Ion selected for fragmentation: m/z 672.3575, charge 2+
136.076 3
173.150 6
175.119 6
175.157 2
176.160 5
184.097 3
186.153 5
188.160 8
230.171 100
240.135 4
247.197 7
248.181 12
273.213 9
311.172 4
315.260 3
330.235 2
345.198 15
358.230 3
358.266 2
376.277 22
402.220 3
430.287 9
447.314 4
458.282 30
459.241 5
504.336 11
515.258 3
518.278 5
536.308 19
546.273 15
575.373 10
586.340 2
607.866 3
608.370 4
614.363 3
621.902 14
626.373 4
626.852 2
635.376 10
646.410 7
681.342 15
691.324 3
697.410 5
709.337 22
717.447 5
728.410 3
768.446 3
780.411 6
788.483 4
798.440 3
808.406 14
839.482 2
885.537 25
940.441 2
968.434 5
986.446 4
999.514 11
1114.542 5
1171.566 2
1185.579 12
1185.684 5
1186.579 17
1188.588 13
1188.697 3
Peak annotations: 376.277 is y1 +K(tmt) | 536.308 is y2 +C(cam) | 635.376 is y3 +V | 798.440 is y4 +Y | 999.514 is y7 +GGS | 345.198 is b1 +(tmt)-D | 402.220 is b2 +G | 459.241 is b3 +G | 546.273 is b4 +S | 709.337 is b5 +Y | 808.406 is b6 +V | 968.434 is b7 +C(cam) | 358.266 is y1-H2O | 691.324 is b5-H2O | 518.278 is a4 | 681.342 is a5 | 780.411 is a6 | 940.441 is a7 | 136.076 is immonium Y | 230.171 is tag ion
Call: (tmt)-DGGSYVC(cam)K(tmt)
Estimated probability: 99%
Molecular formula: C52[13C]8H96N12[15N]2O18S
Monoisotopic mass: 1342.6957 Da
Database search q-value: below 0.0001
From protein: Neural cell adhesion molecule 2 (Ncam2, O35136)
Neutral mass: 1342.700 Da
Stretches of unproven order: none

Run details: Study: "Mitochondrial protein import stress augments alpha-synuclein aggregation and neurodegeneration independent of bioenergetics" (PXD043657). The sample material stems from Mus musculus. Conditions of this sample: material: spinal cord, Triton X-100 insoluble fraction; extract: 0.5% Triton X-100 insoluble fraction. Enzymatic digestion was performed using trypsin. Analysis was carried out on Orbitrap Fusion Lumos.